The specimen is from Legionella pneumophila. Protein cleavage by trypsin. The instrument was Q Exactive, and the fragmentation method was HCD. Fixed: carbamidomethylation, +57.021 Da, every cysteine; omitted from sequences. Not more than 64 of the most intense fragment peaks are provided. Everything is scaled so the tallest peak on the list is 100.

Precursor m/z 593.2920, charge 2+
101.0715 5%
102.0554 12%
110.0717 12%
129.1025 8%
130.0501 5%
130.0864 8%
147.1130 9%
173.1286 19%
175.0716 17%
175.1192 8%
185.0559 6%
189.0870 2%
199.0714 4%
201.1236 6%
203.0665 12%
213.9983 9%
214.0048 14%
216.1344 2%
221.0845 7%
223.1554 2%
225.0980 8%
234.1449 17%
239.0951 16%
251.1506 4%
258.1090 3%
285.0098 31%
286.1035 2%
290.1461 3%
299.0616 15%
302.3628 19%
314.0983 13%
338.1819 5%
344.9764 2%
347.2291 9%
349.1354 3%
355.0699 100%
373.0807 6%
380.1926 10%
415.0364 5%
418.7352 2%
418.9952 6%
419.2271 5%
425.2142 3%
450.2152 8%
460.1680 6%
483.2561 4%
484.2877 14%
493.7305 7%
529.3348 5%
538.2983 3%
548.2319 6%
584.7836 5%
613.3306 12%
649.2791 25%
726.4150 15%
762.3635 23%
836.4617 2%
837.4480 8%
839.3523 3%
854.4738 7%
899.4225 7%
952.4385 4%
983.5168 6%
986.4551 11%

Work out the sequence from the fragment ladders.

The precursor sits at m/z 593.2920 with charge 2+, so the neutral mass is 1184.569 Da.

y series from the C-terminal end, starting value H2O + H+ (19.018):
y1 147.1130: +128.0952 = K
y2 234.1449: +87.0319 = S
y3 347.2291: +113.0842 = L/I
y4 484.2877: +137.0586 = H
y5 613.3306: +129.0429 = E
y6 726.4150: +113.0844 = L/I
y7 854.4738: +128.0588 = Q
y8 983.5168: +129.0430 = E
Between the last y ion and the whole peptide (MH+): 202.06 = possibly A + M, or D + S (order not shown)

Take a proton (1.007) as the start and read the b series from the N-terminus:
b2 203.0665: +202.0592 = possibly A + M, or D + S (order not shown)
b4 460.1680: +257.1015 = possibly A + W, or C(+57.02) + P, or E + Q (order not shown)
b(n) 839.3523: +379.1843 = an unresolved gap
b(n) 952.4385: +113.0862 = L/I
Last b ion to MH+ minus water: 215.13 = possibly K + S (order not shown)

Reading, N- to C-terminus: {202.0592}EQLEHLSK (unresolved stretches are given as masses). L stands for leucine or isoleucine, which have the same mass.

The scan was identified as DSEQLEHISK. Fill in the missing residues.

202.0592: DS, 202.059 by calculation
Its calculated mass is 1184.567 Da, and the precursor gives 1184.569.

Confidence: 99%
Peaks accounted for: imm(Q) (101.0715), imm(E) (102.0554), imm(H) (110.0717), y1-H2O (129.1025), y1-NH3 (130.0864), y1 (147.1130), a2 (175.0716), b2-H2O (185.0559), b2 (203.0665), y2-H2O (216.1344), y2 (234.1449), b3-H2O (314.0983), internal-HIS (338.1819), y3 (347.2291), internal-LEH (380.1926), y7-H2O++ (418.7352), y7-NH3++ (419.2271), b4 (460.1680), y8-H2O++ (483.2561), y4 (484.2877), prec-NH3++ (584.7836), y5 (613.3306), y6 (726.4150), y7-H2O (836.4617), y7-NH3 (837.4480), b7 (839.3523), y7 (854.4738), b8 (952.4385), y8 (983.5168)